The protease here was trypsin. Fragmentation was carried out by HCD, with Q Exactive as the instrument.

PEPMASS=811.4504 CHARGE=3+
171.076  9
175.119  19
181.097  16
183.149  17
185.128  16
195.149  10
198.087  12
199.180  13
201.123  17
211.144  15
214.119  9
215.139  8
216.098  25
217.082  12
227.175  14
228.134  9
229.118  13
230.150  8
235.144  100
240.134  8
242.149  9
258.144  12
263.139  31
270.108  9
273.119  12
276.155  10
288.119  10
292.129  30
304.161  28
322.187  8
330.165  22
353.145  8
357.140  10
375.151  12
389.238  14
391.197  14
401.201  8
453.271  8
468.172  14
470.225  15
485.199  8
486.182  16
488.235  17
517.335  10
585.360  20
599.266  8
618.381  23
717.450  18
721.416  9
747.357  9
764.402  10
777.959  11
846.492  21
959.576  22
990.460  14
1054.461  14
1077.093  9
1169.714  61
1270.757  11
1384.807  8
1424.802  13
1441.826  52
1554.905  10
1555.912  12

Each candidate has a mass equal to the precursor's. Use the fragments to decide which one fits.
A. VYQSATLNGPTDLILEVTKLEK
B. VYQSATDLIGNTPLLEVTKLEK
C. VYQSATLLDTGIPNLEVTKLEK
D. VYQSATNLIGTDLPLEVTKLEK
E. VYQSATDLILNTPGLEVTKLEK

B.

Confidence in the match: very strong
Fragment matches: int(PL-CO) (183.149) | int(QS-H2O) (198.087) | int(LI-CO) (199.180) | int(VT) (201.123) | int(PL) (211.144) | int(QS) (216.098) | int(TD) (217.082) | int(LI) (227.175) | int(DL) (229.118) | int(TK) (230.150) | a2+ (235.144) | y2-H2O+ (258.144) | b2+ (263.139) | int(ATD-H2O) (270.108) | int(GNT) (273.119) | y2+ (276.155) | int(ATD) (288.119) | int(YQ) (292.129) | int(TDL) (330.165) | int(SATD) (375.151) | y3+ (389.238) | b3+ (391.197) | int(ATDL) (401.201) | int(PLLE) (453.271) | y4+ (517.335) | y10++ (585.360) | y5+ (618.381) | y6+ (717.450) | y13++ (721.416) | y14++ (777.959) | y7+ (846.492) | y8+ (959.576) | y20-NH3++ (1077.093) | y10+ (1169.714) | y11+ (1270.757) | y12+ (1384.807) | y13-NH3+ (1424.802) | y13+ (1441.826) | y14+ (1554.905) | y14+ isotope (1555.912)